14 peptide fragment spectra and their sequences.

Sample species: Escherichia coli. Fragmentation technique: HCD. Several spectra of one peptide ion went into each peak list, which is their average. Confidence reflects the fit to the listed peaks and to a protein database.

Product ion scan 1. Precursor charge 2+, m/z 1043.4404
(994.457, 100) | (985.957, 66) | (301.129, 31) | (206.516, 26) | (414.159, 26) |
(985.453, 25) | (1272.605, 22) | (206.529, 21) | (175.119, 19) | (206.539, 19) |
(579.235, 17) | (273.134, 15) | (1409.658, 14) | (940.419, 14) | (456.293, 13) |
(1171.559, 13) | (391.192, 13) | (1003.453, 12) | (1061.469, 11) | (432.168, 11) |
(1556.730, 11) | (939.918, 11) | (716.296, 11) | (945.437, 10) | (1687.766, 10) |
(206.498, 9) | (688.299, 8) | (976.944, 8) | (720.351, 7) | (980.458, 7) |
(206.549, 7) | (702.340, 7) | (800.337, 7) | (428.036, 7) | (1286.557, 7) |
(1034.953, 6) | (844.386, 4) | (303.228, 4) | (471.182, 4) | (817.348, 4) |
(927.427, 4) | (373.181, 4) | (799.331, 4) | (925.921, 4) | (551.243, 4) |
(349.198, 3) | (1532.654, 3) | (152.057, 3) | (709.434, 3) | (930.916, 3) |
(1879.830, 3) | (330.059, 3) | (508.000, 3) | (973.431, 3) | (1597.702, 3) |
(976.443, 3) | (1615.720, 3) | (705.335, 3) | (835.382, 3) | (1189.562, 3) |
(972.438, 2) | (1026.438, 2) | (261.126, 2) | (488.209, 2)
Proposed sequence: HYMFHT(ph)KPEDLTDSER (very likely) / HYMFHTKPEDLTDS(ph)ER (long shot)
Too few site-determining ions to place the modification firmly.
Molecular formula: C87H129N24O32PS
Calculated monoisotopic mass: 2084.8663 Da
Order not fixed by the main ion series: H1-Y2, P8-E9, L11-D13, S14-E15
Annotation (best match): 994.457 p-H3PO4^2+ | 301.129 b2 | 414.159 b3-H2O | 1272.605 y11-H3PO4 | 175.119 y1 | 579.235 b4 | 273.134 a2 | 1409.658 y12-H3PO4 | 1171.559 y10-H2O | 391.192 y3 | 1061.469 y9 | 432.168 b3 | 1556.730 y13-H3PO4 | 716.296 b5 | 1687.766 y14-H3PO4 | 688.299 a5 | 720.351 y6 | 702.340 y6-H2O | 844.386 y14-H3PO4^2+ | 927.427 b7-H3PO4 | 373.181 y3-H2O | 799.331 b6-H3PO4 | 925.921 y15-H3PO4^2+ | 551.243 a4 | 1597.702 b13-H3PO4 | 705.335 y12-H3PO4^2+ | 835.382 y7 | 1189.562 y10 | 488.209 y4-H2O

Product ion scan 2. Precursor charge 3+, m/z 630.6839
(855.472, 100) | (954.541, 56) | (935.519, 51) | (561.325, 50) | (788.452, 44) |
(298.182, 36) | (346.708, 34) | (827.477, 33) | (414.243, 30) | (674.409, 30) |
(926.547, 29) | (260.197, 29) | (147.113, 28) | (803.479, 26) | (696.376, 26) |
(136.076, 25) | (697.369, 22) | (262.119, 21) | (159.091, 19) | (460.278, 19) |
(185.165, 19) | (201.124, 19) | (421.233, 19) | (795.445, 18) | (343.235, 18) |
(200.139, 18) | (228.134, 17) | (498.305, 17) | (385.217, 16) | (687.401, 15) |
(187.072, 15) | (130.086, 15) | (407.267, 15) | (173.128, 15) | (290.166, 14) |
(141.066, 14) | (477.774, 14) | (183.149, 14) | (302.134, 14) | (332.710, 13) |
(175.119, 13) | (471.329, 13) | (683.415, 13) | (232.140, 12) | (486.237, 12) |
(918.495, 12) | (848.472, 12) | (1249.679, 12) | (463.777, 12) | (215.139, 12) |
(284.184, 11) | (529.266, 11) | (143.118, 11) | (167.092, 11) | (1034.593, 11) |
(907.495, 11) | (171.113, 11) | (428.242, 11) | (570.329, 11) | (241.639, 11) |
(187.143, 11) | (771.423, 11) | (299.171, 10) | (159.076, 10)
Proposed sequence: IDRLPPYVFN(deam)ITAELK (near certain)
Molecular formula: C89H140N20O25
Calculated monoisotopic mass: 1889.0299 Da
Order not fixed by the main ion series: I1-R3, F9-N10, A13-E14
Annotation: 855.472 b7 | 954.541 b8 | 561.325 y5 | 298.182 b5^2+ | 346.708 b6^2+ | 827.477 a7 | 674.409 y6 | 926.547 a8 | 260.197 y2 | 147.113 y1 | 136.076 Imm-Y | 460.278 y4 | 201.124 a2 | 498.305 b4 | 385.217 b3 | 130.086 y1-NH3 | 477.774 b8^2+ | 302.134 TAE internal | 918.495 y8-H2O | 428.242 b7^2+ | 771.423 y7-H2O

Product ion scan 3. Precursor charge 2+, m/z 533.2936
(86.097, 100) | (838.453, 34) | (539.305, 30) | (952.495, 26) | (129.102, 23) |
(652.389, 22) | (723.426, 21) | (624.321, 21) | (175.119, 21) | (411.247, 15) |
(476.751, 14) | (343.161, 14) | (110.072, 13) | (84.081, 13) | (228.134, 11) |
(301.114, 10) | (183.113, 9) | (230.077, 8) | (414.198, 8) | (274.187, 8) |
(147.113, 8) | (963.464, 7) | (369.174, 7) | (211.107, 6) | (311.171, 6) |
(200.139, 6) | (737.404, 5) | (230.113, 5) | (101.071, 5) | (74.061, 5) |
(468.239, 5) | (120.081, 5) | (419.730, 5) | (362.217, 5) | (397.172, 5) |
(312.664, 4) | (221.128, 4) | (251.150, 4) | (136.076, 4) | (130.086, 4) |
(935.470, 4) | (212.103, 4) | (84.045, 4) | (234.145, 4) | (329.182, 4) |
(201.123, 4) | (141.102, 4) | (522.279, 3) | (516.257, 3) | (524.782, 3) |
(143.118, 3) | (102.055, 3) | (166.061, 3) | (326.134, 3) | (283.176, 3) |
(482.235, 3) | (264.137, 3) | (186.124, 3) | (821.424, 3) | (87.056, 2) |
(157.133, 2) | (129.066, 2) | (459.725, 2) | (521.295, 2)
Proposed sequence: INDAIQHVR (near certain)
Molecular formula: C45H76N16O14
Calculated monoisotopic mass: 1064.5727 Da
Order not fixed by the main ion series: none
Annotation: 86.097 Imm-L/I | 838.453 y7 | 539.305 y4 | 952.495 y8 | 652.389 y5 | 723.426 y6 | 175.119 y1 | 411.247 y3 | 476.751 y8^2+ | 343.161 b3 | 110.072 Imm-H | 228.134 b2 | 301.114 NDA internal | 230.077 ND internal | 414.198 b4 | 274.187 y2 | 211.107 b2-NH3 | 200.139 a2 | 101.071 Imm-Q | 468.239 y8-NH3^2+ | 419.730 y7^2+ | 362.217 y6^2+ | 397.172 b4-NH3 | 935.470 y8-NH3 | 84.045 Imm-Q-NH3 | 522.279 y4-NH3 | 524.782 p-NH3^2+ | 326.134 b3-NH3 | 821.424 y7-NH3 | 87.056 Imm-N | 521.295 y4-H2O

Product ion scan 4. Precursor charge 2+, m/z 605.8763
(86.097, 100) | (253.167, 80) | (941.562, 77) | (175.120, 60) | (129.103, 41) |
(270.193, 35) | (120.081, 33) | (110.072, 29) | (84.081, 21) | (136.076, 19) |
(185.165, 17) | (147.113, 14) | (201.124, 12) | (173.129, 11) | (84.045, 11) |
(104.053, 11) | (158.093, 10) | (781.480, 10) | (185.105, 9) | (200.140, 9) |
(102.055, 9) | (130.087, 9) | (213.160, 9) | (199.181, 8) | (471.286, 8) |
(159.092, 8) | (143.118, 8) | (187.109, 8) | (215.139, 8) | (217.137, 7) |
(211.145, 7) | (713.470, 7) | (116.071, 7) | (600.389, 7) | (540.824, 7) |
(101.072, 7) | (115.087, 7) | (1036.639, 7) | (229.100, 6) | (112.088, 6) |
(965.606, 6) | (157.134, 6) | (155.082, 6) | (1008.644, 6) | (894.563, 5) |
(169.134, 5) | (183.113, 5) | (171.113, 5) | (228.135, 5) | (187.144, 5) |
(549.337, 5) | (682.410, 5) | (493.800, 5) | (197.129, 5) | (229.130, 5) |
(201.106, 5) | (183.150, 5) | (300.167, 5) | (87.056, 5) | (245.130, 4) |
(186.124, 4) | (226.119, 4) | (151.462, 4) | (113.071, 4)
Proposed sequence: IRPMIAVLAAR (near certain)
Molecular formula: C54H99N17O12S
Calculated monoisotopic mass: 1209.7380 Da
Order not fixed by the main ion series: P3-M4
Annotation: 86.097 Imm-L/I | 253.167 b2-NH3 | 941.562 y9 | 175.120 y1 | 270.193 b2 | 185.165 VL-CO internal | 104.053 Imm-M | 158.093 y1-NH3 | 781.480 b7 | 213.160 VL internal | 471.286 y9^2+ | 143.118 AV-CO internal | 217.137 MI-CO internal | 713.470 y7 | 600.389 y6 | 540.824 y10-NH3^2+ | 1036.639 b10 | 229.100 PM internal | 112.088 Imm-R-NH3 | 965.606 b9 | 1008.644 a10 | 894.563 b8 | 171.113 AV internal | 549.337 y10^2+ | 682.410 b6 | 229.130 y2-NH3 | 201.106 PM-CO internal | 300.167 y3-NH3 | 245.130 MI internal

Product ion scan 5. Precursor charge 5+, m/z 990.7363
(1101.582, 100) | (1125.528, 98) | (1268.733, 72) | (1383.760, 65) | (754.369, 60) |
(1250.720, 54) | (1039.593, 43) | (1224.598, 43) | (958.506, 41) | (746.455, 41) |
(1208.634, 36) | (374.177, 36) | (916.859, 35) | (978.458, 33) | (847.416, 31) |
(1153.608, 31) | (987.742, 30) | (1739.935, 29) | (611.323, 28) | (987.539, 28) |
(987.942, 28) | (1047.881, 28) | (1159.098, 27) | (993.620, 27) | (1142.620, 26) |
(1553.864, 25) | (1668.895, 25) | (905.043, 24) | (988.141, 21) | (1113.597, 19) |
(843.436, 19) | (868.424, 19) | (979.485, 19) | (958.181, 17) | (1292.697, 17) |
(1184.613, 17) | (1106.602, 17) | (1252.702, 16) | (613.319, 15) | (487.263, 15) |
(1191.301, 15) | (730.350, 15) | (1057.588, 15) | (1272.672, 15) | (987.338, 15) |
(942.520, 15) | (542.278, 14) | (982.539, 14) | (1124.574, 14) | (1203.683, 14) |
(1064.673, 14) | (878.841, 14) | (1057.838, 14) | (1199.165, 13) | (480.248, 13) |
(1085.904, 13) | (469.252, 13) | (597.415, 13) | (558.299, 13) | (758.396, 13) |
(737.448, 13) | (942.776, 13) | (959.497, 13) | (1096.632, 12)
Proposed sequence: ILLTRPAVEAGEKLGFLPGDLSQKVDPYLRPLYDALFEMLGFEK (very likely)
Molecular formula: C231H362N54O64S
Calculated monoisotopic mass: 4948.6453 Da
Order not fixed by the main ion series: I1-R5, P6-E9, A10-E12, G15-L17, P18-D20, L21-Q23, P27-D34, A35-L40, G41-K44
Annotation: 1101.582 y18^2+ | 1250.720 b12 | 1039.593 b20^2+ | 958.506 y24^3+ 13C | 746.455 b14^2+ | 1208.634 y20^2+ | 374.177 EML internal | 916.859 b26^3+ | 1153.608 y30^3+ | 987.742 p-NH3^5+ 13C2 | 987.539 p-NH3^5+ 13C | 987.942 p-NH3^5+ 13C3 | 1047.881 y27^3+ | 1159.098 y19^2+ | 993.620 b9 | 905.043 b17^2+ | 958.181 y24^3+ | 1184.613 y10 | 1191.301 y31^3+ | 1272.672 y21^2+ | 987.338 p-NH3^5+ | 1203.683 b23^2+ | 480.248 y4 | 597.415 b5 | 737.448 b14-H2O^2+

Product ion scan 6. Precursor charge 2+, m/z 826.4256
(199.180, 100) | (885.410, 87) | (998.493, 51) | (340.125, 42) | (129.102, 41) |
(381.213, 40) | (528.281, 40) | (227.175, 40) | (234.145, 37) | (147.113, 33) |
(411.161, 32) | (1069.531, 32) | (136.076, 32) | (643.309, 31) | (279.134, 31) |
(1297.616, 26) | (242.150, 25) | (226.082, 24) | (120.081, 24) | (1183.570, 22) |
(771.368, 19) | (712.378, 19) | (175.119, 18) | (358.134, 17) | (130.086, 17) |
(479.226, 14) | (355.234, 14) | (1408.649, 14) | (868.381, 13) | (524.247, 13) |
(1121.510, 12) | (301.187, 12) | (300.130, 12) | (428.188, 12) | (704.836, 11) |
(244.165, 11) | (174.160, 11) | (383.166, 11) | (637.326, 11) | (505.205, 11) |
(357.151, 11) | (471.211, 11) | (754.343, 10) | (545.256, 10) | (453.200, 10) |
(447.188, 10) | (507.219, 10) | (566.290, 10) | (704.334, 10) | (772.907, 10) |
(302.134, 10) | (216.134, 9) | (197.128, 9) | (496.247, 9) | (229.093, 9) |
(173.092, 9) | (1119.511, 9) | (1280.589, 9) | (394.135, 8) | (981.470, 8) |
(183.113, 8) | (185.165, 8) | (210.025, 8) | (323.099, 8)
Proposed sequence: IIQNNAINQDFFSK (near certain)
Molecular formula: C74H114N20O23
Calculated monoisotopic mass: 1650.8366 Da
Order not fixed by the main ion series: none
Annotation: 199.180 a2 | 885.410 y7 | 998.493 y8 | 129.102 y1-H2O | 381.213 y3 | 528.281 y4 | 227.175 b2 | 234.145 y2 | 147.113 y1 | 1069.531 y9 | 643.309 y5 | 1297.616 y11 | 242.150 IQ internal | 120.081 Imm-F | 1183.570 y10 | 771.368 y6 | 358.134 NQD internal | 130.086 y1-NH3 | 355.234 b3 | 1408.649 y12-NH3 | 868.381 y7-NH3 | 300.130 NNA internal | 428.188 QNNA internal | 704.836 y12-H2O^2+ 13C | 637.326 b6-NH3 | 505.205 NQDF internal | 357.151 QNN internal | 754.343 y6-NH3 | 566.290 b5-NH3 | 704.334 y12-H2O^2+ | 216.134 y2-H2O | 229.093 NN internal | 1280.589 y11-NH3 | 981.470 y8-NH3

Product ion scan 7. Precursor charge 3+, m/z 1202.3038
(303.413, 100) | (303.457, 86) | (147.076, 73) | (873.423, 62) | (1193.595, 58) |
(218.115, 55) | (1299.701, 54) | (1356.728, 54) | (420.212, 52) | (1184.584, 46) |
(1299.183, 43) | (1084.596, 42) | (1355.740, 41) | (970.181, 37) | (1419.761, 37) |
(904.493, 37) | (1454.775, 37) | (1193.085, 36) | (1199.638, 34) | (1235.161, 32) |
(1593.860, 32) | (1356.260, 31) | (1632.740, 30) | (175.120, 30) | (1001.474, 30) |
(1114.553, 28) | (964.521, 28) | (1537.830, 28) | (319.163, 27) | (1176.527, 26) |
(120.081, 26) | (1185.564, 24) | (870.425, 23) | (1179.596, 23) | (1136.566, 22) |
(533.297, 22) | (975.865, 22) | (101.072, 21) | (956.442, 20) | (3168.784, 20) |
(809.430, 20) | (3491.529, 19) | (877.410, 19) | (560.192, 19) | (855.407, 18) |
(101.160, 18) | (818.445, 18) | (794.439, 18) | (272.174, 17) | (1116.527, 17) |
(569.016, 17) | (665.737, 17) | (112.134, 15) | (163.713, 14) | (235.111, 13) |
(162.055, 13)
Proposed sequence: IQLGPFASKAEASTLQQRLQTEAQLQSFITTAQ (very likely)
Molecular formula: C158H258N44O52
Calculated monoisotopic mass: 3603.8897 Da
Order not fixed by the main ion series: I1-Q20, T21-E22, S27-F28
Annotation: 147.076 y1 | 218.115 y2 | 1299.701 b24^2+ 13C | 420.212 y4 | 1299.183 b24^2+ | 1084.596 b20^2+ | 1355.740 b25^2+ | 1419.761 b26^2+ | 1454.775 b27-NH3^2+ | 1199.638 b22^2+ | 1235.161 b23^2+ | 1356.260 b25^2+ 13C | 319.163 y3 | 120.081 Imm-F | 533.297 y5 | 101.072 Imm-Q

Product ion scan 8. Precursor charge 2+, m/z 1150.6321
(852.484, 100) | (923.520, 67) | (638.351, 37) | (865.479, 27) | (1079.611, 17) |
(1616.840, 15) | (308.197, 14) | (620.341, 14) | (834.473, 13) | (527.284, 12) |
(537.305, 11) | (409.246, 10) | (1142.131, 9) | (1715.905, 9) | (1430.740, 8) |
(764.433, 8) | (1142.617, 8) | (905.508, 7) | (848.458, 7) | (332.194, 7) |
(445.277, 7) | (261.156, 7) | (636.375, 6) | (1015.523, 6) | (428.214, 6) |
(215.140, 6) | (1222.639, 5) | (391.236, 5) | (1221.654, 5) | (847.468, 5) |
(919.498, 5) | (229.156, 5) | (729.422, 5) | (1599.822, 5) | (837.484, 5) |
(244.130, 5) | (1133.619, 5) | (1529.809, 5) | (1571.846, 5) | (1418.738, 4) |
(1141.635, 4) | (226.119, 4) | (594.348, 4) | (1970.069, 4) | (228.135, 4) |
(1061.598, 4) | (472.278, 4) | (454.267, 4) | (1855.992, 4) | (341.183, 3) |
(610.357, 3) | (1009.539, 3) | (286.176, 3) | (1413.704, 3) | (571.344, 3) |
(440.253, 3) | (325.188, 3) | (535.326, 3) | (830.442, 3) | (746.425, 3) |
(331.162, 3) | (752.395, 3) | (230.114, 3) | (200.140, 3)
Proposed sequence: IGLSTLVSVNTTNRDGQVLANK (very likely)
Molecular formula: C97H170N30O34
Calculated monoisotopic mass: 2299.2496 Da
Order not fixed by the main ion series: I1-T5, N10-D15, G16-V18, N21-K22
Annotation: 1616.840 y15 | 1142.131 p-NH3^2+ | 1715.905 y16 | 1430.740 y13 | 1142.617 p-NH3^2+ 13C | 332.194 y3 | 445.277 y4 | 261.156 y2 | 919.498 b18-H2O^2+ | 729.422 y7 | 1599.822 y15-NH3 | 244.130 y2-NH3 | 1529.809 y14 | 1571.846 b15 | 1141.635 p-H2O^2+ | 472.278 b5 | 454.267 b5-H2O | 1855.992 b18 | 1413.704 y13-NH3

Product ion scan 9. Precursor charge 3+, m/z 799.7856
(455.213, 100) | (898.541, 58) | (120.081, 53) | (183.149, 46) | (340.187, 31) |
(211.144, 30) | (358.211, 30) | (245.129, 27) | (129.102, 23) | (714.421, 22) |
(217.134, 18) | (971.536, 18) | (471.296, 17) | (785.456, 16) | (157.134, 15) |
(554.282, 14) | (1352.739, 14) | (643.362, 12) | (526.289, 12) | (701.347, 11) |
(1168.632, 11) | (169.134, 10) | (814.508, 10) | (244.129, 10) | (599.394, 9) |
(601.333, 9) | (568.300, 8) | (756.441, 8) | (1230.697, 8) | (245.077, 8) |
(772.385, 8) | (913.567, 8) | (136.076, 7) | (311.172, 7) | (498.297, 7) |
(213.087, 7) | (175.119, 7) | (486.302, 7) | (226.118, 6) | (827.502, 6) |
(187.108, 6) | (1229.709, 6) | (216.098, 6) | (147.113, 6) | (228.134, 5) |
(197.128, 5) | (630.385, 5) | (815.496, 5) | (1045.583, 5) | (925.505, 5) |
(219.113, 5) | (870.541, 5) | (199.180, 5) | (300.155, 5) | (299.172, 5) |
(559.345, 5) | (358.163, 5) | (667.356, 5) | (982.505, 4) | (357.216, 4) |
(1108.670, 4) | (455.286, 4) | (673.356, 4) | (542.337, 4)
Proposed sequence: KAC(cam)IGIITNPVN(deam)TTVAIAAEVLK (very likely) / KAC(cam)IGIITN(deam)PVNTTVAIAAEVLK (long shot)
Too few site-determining ions to place the modification firmly.
Molecular formula: C106H185N27O33S
Calculated monoisotopic mass: 2396.3349 Da
Order not fixed by the main ion series: K1-I6, T8-N9, P10-V11, N12-T14, A16-I17, A19-L22
Annotation (best match): 129.102 y1-H2O | 971.536 b9 | 643.362 b6 | 526.289 b10-NH3^2+ | 814.508 y8 | 756.441 b7 | 1230.697 y12 | 913.567 y9 | 147.113 y1 | 630.385 y6 | 559.345 y5

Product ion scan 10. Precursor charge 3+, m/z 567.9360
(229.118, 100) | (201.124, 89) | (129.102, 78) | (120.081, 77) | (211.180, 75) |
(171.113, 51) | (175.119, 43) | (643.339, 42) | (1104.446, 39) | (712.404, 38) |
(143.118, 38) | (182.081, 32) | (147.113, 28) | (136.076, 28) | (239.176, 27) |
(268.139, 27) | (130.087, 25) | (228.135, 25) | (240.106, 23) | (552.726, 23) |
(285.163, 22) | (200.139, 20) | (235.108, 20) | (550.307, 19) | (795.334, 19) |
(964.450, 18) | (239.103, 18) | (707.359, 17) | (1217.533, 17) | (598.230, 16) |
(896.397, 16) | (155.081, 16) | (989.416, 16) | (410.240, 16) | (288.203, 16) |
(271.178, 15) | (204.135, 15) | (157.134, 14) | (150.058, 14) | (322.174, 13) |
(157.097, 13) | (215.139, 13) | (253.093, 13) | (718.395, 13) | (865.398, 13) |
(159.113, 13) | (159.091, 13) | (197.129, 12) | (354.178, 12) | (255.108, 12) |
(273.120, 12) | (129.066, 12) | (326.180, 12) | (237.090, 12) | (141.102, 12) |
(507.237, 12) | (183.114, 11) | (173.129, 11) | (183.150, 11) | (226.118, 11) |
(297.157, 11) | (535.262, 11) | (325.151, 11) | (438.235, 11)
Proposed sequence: IGGASVIN(deam)GHMEIC(cam)DK (near certain)
Molecular formula: C70H116N20O25S2
Calculated monoisotopic mass: 1700.7862 Da
Order not fixed by the main ion series: I1-G2, A4-V6, G9-H10, M11-E12, I13-D15
Annotation: 129.102 y1-H2O | 171.113 b2 | 1104.446 y9 | 143.118 a2 | 147.113 y1 | 130.087 y1-NH3 | 228.135 b3 | 552.726 y9^2+ | 200.139 a3 | 795.334 y6 | 1217.533 y10 | 989.416 y8 | 273.120 GGAS internal | 535.262 y4

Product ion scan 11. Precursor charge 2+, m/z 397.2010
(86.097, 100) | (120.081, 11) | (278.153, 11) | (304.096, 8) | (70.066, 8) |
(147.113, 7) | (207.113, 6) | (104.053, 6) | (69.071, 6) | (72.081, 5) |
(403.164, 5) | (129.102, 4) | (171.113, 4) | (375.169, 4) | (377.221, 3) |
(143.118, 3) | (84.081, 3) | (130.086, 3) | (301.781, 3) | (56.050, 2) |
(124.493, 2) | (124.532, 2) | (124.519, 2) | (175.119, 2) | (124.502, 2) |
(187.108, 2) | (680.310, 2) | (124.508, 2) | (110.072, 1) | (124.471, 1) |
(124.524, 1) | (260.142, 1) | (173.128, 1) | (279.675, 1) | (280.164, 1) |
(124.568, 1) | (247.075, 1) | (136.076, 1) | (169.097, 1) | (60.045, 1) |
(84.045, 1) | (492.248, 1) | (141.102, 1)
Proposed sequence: IGMDVMK (near certain)
Molecular formula: C33H60N8O10S2
Calculated monoisotopic mass: 792.3874 Da
Order not fixed by the main ion series: none
Annotation: 86.097 Imm-L/I | 278.153 y2 | 304.096 GMD internal | 147.113 y1 | 104.053 Imm-M | 72.081 Imm-V | 403.164 GMDV internal | 129.102 y1-H2O | 171.113 b2 | 377.221 y3 | 143.118 a2 | 84.081 Imm-K-NH3 | 130.086 y1-NH3 | 680.310 y6 | 260.142 y2-H2O | 247.075 MD internal | 492.248 y4

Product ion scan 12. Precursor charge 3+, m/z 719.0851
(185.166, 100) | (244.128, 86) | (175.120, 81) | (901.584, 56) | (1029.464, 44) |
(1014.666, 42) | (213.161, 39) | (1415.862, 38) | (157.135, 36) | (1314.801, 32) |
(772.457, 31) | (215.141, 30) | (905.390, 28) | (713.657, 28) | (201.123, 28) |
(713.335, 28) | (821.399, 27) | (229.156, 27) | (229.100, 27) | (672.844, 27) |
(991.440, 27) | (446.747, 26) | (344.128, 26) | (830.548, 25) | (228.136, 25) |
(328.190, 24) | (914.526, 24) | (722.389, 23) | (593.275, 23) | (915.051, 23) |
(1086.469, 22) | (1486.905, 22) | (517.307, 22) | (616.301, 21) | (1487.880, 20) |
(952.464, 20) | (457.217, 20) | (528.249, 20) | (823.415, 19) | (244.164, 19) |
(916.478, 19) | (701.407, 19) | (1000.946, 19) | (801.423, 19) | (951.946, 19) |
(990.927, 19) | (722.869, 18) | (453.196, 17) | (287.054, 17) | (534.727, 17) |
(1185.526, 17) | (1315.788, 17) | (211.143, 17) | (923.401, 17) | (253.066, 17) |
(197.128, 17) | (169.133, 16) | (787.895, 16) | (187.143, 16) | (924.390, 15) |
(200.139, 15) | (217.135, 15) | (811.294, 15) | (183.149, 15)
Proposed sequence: IVDPMLATGGSVIATIDLLKK (very likely)
Molecular formula: C97H171N23O29S
Calculated monoisotopic mass: 2154.2334 Da
Order not fixed by the main ion series: I1-V2, P4-L6, G9-V12, T15-K21
Annotation: 185.166 a2 | 244.128 GSV internal | 901.584 y8 | 1014.666 y9 | 213.161 b2 | 1415.862 y14 | 1314.801 y13 | 344.128 DPM internal | 830.548 y7 | 328.190 b3 | 914.526 y18^2+ | 722.389 b7-H2O | 1486.905 y15 | 457.217 DPML internal | 1315.788 y13 13C

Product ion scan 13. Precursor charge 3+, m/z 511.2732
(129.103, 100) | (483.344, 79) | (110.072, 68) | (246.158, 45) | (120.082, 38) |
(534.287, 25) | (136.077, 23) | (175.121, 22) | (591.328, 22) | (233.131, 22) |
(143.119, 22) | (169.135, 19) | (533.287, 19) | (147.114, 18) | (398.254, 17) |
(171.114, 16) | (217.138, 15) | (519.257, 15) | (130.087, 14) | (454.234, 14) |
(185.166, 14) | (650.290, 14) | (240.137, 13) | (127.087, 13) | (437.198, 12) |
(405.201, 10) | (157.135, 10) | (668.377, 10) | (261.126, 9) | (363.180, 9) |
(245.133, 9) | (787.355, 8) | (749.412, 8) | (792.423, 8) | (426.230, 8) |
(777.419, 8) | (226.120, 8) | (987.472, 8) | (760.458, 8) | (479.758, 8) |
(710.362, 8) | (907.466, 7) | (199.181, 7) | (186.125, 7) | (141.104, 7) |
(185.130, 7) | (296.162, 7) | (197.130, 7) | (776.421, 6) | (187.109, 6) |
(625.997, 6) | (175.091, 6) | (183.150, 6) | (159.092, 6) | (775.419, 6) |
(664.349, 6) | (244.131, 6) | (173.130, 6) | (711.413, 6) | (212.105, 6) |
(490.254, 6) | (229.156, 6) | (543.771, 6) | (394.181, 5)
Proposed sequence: IGFKVTVHMSADAR (near certain)
Molecular formula: C67H110N20O19S
Calculated monoisotopic mass: 1530.7977 Da
Order not fixed by the main ion series: I1-G2, F3-K4, T6-V7, S10-D12
Annotation: 110.072 Imm-H | 246.158 y2 | 120.082 Imm-F | 175.121 y1 | 143.119 a2 | 171.114 b2 | 519.257 y5 | 650.290 y6 | 787.355 y7 | 987.472 y9 | 543.771 y10^2+ | 394.181 y7^2+

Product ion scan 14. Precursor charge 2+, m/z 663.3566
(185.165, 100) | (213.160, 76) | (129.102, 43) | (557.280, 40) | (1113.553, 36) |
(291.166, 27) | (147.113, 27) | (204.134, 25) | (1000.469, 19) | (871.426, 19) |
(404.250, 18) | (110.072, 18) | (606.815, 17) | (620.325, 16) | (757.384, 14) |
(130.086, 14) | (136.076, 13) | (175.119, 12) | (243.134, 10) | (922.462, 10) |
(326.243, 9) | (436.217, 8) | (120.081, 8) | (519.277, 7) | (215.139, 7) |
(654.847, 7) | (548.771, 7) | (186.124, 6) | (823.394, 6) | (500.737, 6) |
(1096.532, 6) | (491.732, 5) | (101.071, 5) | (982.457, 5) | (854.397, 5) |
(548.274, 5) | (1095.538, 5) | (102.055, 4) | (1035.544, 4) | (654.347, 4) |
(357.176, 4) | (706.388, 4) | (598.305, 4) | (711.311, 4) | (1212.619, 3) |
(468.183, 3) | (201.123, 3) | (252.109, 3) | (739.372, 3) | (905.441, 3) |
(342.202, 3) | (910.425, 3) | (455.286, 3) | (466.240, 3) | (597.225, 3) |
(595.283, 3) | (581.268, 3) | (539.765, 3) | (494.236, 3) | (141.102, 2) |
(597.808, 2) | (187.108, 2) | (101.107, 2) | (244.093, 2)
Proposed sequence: IVLENHTDISGK (near certain)
Molecular formula: C57H96N16O20
Calculated monoisotopic mass: 1324.6987 Da
Order not fixed by the main ion series: none
Annotation: 185.165 a2 | 213.160 b2 | 129.102 y1-H2O | 557.280 y10^2+ | 1113.553 y10 | 291.166 y3 | 147.113 y1 | 204.134 y2 | 1000.469 y9 | 871.426 y8 | 404.250 y4 | 110.072 Imm-H | 606.815 y11^2+ | 620.325 y6 | 757.384 y7 | 130.086 y1-NH3 | 243.134 LE internal | 922.462 b8 | 326.243 b3 | 436.217 y8^2+ | 519.277 y5 | 215.139 LE-CO internal | 654.847 p-NH3^2+ | 548.771 y10-NH3^2+ | 186.124 y2-H2O | 500.737 y9^2+ | 1096.532 y10-NH3 | 491.732 y9-H2O^2+ | 982.457 y9-H2O | 854.397 y8-NH3 | 548.274 y10-H2O^2+ | 1095.538 y10-H2O | 102.055 Imm-E | 1035.544 b9 | 654.347 p-H2O^2+ | 357.176 LEN internal | 706.388 b6 | 598.305 y11-NH3^2+ | 1212.619 y11 | 468.183 NHTD internal | 201.123 IS internal | 252.109 NH internal | 739.372 y7-H2O | 905.441 b8-NH3 | 342.202 VLE internal | 455.286 b4 | 494.236 LENH internal | 597.808 y11-H2O^2+ | 187.108 y2-NH3 | 101.107 Imm-K | 244.093 EN internal